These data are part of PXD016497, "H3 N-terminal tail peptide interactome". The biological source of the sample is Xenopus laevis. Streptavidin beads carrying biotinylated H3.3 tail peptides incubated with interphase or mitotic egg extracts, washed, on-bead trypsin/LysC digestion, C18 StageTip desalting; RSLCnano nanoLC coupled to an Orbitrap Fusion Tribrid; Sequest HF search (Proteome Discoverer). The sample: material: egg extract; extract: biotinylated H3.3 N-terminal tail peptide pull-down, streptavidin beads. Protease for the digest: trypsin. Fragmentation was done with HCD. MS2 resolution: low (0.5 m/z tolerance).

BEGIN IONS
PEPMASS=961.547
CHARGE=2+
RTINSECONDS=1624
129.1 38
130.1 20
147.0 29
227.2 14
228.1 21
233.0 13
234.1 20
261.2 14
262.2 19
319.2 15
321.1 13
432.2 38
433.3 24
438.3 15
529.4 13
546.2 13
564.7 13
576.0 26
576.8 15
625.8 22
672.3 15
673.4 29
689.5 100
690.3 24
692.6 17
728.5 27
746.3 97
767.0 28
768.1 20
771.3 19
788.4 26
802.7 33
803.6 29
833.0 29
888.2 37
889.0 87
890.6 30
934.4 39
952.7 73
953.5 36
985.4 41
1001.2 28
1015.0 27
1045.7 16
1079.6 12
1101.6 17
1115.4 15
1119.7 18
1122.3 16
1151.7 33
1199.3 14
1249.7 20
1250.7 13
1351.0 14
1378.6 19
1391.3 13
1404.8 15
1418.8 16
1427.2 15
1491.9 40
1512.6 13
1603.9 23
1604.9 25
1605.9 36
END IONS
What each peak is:
* 129.1 = y1-H2O
* 147.0 = y1
* 233.0 = a2
* 261.2 = b2
* 262.2 = y2
* 319.2 = y3
* 432.2 = y4
* 576.0 = b9++
* 673.4 = y6
* 689.5 = b11++
* 767.0 = y13++
* 771.3 = b6
* 802.7 = b13++
* 888.2 = y15++
* 890.6 = b7-H2O
* 952.7 = precursor-H2O++
* 1151.7 = y10
* 1249.7 = b10
* 1250.7 = b10 iso1
* 1404.8 = y12
* 1603.9 = b13
* 1604.9 = b13 iso1
Match: FIEKPRHIEVQILGDK, 99%
Modifications: none
Bonds covered: 12 of 15
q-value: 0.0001
Stretches of unproven order: P5-R6, H7-E9